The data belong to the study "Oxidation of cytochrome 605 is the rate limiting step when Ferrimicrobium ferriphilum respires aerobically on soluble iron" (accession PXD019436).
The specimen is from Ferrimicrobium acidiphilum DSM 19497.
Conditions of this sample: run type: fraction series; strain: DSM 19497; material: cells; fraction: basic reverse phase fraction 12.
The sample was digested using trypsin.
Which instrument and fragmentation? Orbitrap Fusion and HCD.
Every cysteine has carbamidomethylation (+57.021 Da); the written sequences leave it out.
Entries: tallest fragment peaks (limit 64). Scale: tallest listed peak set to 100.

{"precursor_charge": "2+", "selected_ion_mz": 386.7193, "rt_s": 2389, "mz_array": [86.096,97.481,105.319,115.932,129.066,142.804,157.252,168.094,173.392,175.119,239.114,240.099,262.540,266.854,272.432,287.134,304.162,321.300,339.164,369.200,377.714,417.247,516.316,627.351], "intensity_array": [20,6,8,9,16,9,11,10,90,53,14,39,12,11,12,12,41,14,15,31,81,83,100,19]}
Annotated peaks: 86.096: imm. L/I, 129.066: b2, 175.119: y1, 239.114: b3-H2O, 240.099: b3-NH3, 377.714: precursor-H2O 2+, 516.316: y4, 627.351: y5-NH3
Leading candidate: AGQLLDR - 0.35
Precursor neutral mass: 771.424 Da